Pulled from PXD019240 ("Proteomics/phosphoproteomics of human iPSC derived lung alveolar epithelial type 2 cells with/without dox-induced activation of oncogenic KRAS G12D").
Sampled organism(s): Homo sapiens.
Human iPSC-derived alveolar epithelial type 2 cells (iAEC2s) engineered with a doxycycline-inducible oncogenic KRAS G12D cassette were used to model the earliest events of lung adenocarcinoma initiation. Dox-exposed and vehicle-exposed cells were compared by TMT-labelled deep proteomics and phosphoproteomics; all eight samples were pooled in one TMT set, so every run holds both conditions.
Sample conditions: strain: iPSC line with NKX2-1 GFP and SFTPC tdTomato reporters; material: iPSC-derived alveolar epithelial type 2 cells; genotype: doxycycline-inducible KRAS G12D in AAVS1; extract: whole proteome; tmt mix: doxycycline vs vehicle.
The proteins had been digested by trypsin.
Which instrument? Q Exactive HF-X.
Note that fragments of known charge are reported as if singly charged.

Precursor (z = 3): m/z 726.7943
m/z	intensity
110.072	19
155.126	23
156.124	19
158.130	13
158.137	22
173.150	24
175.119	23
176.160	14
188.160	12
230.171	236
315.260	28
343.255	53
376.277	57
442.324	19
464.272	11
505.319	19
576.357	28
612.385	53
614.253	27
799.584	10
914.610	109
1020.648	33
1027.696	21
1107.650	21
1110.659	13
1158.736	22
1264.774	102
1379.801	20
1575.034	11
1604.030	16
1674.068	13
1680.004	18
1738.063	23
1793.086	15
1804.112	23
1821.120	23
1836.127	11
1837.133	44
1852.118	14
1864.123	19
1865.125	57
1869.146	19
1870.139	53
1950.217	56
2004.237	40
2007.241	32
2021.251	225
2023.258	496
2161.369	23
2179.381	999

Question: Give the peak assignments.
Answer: 230.171 = whole tag, 315.260 = a1, 343.255 = b1, 376.277 = y1, 442.324 = b2, 505.319 = y2, 576.357 = y3, 799.584 = b3, 914.610 = b4, 1020.648 = y5, 1027.696 = b5, 1158.736 = b6, 1264.774 = y7, 1379.801 = y8, 1674.068 = b9, 1836.127 = y10

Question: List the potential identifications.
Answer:
  [+229.1629]-IVK[+229.1629]DLMSK[+229.1629]AEK[+229.1629] (0.99)